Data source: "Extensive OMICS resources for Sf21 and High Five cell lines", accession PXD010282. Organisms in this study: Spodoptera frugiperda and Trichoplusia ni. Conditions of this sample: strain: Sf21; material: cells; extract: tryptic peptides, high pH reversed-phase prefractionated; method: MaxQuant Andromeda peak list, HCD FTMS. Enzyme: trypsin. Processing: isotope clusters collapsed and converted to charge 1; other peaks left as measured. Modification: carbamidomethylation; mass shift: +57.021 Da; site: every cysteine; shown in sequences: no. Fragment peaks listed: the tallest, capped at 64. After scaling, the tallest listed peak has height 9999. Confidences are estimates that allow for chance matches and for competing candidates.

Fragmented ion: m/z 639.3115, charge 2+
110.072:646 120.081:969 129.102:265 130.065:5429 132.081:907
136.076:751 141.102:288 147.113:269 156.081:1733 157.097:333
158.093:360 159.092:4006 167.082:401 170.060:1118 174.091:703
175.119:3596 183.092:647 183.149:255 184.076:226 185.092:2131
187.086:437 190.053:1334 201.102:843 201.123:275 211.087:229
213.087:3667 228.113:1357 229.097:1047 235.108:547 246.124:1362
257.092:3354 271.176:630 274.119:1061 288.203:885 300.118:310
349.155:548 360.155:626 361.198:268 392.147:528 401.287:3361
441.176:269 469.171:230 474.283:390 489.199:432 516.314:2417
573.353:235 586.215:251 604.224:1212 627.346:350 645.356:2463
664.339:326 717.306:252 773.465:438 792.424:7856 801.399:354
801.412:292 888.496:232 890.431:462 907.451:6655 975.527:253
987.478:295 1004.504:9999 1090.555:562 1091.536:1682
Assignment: WSPDFEDILR (prob. 99%)
Modified residues: none
Molecular formula: C59H84N14O18
Calculated monoisotopic mass: 1276.6088 Da
Mass error: -0.3 ppm
Intensity explained: 68%
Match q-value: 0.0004
Observed mass: 1276.608 Da
Stretches of unproven order: none
What each peak is:
1004.504	y8
792.424	y6
907.451	y7
159.092	immonium W
213.087	internal PD
175.119	y1
401.287	y3
645.356	y5
516.314	y4
185.092	internal SP
1091.536	y9
246.124	a2
604.224	internal PDFED
274.119	b2
120.081	immonium F
288.203	y2
271.176	y2-NH3
360.155	internal PDF
392.147	internal DFE
890.431	y7-NH3
489.199	internal PDFE
167.082	internal SP-H2O
158.093	y1-NH3
627.346	y5-H2O
157.097	internal SP-CO
300.118	internal SPD
987.478	y8-NH3
717.306	internal PDFEDI